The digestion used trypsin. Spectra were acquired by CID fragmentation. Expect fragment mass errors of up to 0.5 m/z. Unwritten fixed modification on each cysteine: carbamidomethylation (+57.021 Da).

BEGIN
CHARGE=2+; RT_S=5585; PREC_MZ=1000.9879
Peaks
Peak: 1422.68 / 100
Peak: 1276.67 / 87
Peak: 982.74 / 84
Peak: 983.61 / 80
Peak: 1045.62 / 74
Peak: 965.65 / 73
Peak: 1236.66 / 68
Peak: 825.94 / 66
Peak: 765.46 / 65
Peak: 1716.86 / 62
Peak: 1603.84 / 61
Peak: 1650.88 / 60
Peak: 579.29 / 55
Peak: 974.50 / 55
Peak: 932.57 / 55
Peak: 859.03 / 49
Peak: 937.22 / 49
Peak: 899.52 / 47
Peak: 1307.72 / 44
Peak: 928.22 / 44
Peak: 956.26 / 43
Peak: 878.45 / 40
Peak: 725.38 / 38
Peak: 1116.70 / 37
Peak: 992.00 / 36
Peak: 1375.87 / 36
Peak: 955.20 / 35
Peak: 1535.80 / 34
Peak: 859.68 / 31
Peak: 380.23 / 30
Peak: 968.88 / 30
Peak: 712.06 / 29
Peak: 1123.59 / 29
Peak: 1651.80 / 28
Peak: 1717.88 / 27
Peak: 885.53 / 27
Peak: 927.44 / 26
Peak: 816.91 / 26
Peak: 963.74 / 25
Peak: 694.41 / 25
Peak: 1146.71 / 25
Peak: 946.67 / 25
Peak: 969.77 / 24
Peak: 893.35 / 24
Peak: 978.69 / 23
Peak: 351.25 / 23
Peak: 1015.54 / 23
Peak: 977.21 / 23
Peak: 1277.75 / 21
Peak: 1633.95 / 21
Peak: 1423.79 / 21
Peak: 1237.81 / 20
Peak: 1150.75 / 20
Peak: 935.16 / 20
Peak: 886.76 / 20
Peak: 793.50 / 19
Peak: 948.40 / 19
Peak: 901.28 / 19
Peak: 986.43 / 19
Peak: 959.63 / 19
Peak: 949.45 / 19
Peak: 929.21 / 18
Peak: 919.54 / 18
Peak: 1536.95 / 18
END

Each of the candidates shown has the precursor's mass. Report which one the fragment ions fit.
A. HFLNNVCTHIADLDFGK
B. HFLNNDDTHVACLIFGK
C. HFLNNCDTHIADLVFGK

Final answer: A, HFLNNVCTHIADLDFGK. For the b and y ions, the match counts are 26 for A, 10 for B and 11 for C.

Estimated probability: 99%
What each peak is:
| m/z | ion |
|---|---|
| 1422.68 | b12 |
| 1276.67 | y11 |
| 1236.66 | b10 |
| 825.94 | b14^2+ |
| 765.46 | y7 |
| 1716.86 | y15 |
| 1603.84 | y14 |
| 1650.88 | b14 |
| 579.29 | y5 |
| 932.57 | y16^2+ |
| 859.03 | y15^2+ |
| 899.52 | b15^2+ |
| 1307.72 | b11 |
| 928.22 | b16^2+ |
| 878.45 | y8 |
| 725.38 | b6 |
| 1116.70 | y10 |
| 992.00 | p-H2O^2+ |
| 1375.87 | y12 |
| 1535.80 | b13 |
| 380.23 | b3-H2O |
| 712.06 | b12^2+ |
| 1123.59 | b9 |
| 1651.80 | b14 M+1 |
| 1717.88 | y15 M+1 |
| 885.53 | b7 |
| 694.41 | y6 |
| 351.25 | y3 |
| 1015.54 | y9 |
| 1277.75 | y11 M+1 |
| 1423.79 | b12 M+1 |
| 1237.81 | b10 M+1 |
| 793.50 | y14-H2O^2+ |
| 986.43 | b8 |
| 1536.95 | b13 M+1 |